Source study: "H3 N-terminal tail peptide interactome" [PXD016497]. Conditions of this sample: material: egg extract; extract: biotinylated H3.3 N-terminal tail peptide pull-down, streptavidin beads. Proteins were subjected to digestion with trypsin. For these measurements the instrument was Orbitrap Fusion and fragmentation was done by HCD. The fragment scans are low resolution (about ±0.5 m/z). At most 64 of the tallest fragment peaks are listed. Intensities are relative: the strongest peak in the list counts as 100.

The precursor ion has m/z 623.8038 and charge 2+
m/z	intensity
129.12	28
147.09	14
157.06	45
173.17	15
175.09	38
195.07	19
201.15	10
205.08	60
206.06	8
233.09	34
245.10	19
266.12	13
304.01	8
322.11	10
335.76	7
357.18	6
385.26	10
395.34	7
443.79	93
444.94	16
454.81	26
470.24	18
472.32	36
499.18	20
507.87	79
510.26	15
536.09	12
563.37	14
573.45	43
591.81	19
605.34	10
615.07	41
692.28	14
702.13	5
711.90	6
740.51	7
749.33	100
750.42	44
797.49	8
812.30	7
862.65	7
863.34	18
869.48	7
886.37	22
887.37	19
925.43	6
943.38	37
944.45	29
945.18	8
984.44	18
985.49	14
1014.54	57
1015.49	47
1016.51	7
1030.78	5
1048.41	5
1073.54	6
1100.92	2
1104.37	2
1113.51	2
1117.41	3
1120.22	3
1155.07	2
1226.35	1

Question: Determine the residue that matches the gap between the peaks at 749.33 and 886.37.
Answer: Delta = 137.04; match: histidine (H) (residue mass 137.06).

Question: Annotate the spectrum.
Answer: 157.06 (y1-H2O+) | 175.09 (y1+) | 205.08 (a2+) | 233.09 (b2+) | 304.01 (b3+) | 322.11 (y2+) | 443.79 (y7++) | 472.32 (y8++) | 507.87 (y9++) | 563.37 (y4+) | 573.45 (y10++) | 615.07 (p-H2O++) | 692.28 (y5+) | 749.33 (y6+) | 750.42 (y6+ isotope) | 812.30 (b8+) | 869.48 (y7-NH3+) | 886.37 (y7+) | 943.38 (y8+) | 1014.54 (y9+) | 1015.49 (y9+ isotope)

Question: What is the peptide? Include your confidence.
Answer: TMAGHGEQLFR
How sure: 0.99

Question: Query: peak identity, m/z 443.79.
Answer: The signal at m/z 443.79 is annotated y7++: the last 7 residues (HGEQLFR), charge 2+.